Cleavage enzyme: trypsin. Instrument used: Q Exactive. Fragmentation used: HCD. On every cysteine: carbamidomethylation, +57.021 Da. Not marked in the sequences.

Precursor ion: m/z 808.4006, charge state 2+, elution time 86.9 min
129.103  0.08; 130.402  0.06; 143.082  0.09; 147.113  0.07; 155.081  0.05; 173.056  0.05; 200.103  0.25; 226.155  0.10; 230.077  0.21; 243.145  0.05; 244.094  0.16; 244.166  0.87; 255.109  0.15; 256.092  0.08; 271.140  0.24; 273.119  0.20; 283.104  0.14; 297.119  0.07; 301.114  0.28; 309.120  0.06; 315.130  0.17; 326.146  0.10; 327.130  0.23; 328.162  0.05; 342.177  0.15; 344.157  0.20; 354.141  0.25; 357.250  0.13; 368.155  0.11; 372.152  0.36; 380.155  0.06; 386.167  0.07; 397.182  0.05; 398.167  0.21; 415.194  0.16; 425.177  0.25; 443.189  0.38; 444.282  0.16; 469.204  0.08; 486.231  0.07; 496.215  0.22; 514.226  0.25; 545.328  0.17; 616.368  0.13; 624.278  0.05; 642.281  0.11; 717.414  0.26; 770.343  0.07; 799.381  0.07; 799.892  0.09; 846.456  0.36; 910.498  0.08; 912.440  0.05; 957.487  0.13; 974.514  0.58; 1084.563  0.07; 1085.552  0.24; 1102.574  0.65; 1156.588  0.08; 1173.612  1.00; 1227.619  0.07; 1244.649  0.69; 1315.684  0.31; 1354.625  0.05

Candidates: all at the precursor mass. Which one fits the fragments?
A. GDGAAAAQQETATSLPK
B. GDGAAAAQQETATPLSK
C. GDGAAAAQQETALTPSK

A = GDGAAAAQQETATSLPK. Counting the matched b and y ions gives 21 for A, 19 for B and 18 for C.

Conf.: high, 99%
Ions assigned: 129.10 y1-H2O | 143.08 internal-AA | 147.11 y1 | 173.06 b2 | 200.10 internal-AQ | 226.16 y2-H2O | 230.08 b3 | 244.09 internal-DGA | 244.17 y2 | 271.14 internal-AAQ | 273.12 a4 | 283.10 b4-H2O | 301.11 b4 | 315.13 internal-DGAA | 328.16 internal-AQQ | 342.18 internal-AAAQ | 344.16 a5 | 354.14 b5-H2O | 357.25 y3 | 368.16 internal-QQE-H2O | 372.15 b5 | 386.17 internal-QQE | 415.19 a6 | 425.18 b6-H2O | 443.19 b6 | 444.28 y4 | 486.23 a7 | 496.22 b7-H2O | 514.23 b7 | 545.33 y5 | 616.37 y6 | 624.28 b8-H2O | 642.28 b8 | 717.41 y7 | 770.34 b9 | 799.89 precursor-NH3²⁺ | 846.46 y8 | 957.49 y9-NH3 | 974.51 y9 | 1084.56 y10-H2O | 1085.55 y10-NH3 | 1102.57 y10 | 1156.59 y11-NH3 | 1173.61 y11 | 1227.62 y12-NH3 | 1244.65 y12 | 1315.68 y13 | 1354.63 b15-H2O